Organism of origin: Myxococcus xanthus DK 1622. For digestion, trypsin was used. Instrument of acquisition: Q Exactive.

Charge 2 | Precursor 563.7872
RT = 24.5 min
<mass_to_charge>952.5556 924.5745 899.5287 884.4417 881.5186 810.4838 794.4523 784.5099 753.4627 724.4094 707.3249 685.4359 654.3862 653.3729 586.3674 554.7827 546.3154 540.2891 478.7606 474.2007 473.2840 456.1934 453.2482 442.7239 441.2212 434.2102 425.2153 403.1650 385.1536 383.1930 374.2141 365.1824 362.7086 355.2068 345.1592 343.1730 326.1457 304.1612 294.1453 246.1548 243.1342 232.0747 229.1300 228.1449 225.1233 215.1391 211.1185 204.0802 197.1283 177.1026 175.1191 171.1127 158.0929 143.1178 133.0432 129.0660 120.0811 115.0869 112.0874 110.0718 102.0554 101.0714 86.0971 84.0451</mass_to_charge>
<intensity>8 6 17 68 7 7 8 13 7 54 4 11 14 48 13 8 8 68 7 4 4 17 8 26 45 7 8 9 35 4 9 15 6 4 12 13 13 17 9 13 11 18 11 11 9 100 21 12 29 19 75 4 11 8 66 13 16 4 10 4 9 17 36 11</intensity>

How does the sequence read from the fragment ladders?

For precursor m/z 563.7872 and charge 2+: neutral mass 1125.560 Da.

y series | from C-terminus | start H2O + H+ (19.018):
y1 175.1191: +156.1013 = R
y2 304.1612: +129.0421 = E
y3 441.2212: +137.0600 = H
y4 540.2891: +99.0679 = V
y5 653.3729: +113.0838 = L/I
y6 724.4094: +71.0365 = A
y7 884.4417: +160.0323 = C(+57.02)
From the final y ion to the full peptide (MH+): 242.13 = maybe E + L/I, or K + N; order not shown

From the N-terminus, the b series, with one proton (1.007) as its origin:
b2 243.1342: +242.1269 = maybe E + L/I, or K + N; order not shown
b3 403.1650: +160.0308 = C(+57.02)
b4 474.2007: +71.0357 = A

So far the sequence reads <242.1269>C[+57.0215]ALVHER, with masses in place of the unread parts. L is written for L/I.

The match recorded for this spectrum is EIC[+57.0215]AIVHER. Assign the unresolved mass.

242.1269 Da is EI, whose residues add up to 242.127.
Total: 1125.560 Da calculated, 1125.560 Da from the precursor.

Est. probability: 0.99
Peak identities: a2 at 215.14 | y1 at 175.12 | y4 at 540.29 | y7 at 884.44 | immonium C(cam) at 133.04 | y6 at 724.41 | y5 at 653.37 | y3 at 441.22 | immonium L/I at 86.10 | b3-H2O at 385.15 | y7^2 at 442.72 | int C[+57.0215]A at 232.07 | b4-H2O at 456.19 | y2 at 304.16 | int IC[+57.0215]A at 345.16 | int C[+57.0215]A-CO at 204.08 | y1-NH3 at 158.09 | b2 at 243.13 | immonium E-H2O at 84.05 | immonium R-NH3 at 112.09 | b2-H2O at 225.12 | b3 at 403.17 | a1 at 102.06 | p-H2O^2 at 554.78 | y7-NH3^2 at 434.21 | y6^2 at 362.71 | immonium H at 110.07 | b4 at 474.20
Looks chimeric with: ARDVVIVGAAR (2+), giving b2 at 228.14 | y2 at 246.15 | b3 at 343.17 | y4 at 374.21 | y5 at 473.28 | y6 at 586.37 | y7 at 685.44 | b7 at 753.46 | b8 at 810.48 | b9 at 881.52 | y9 at 899.53 | b10 at 952.56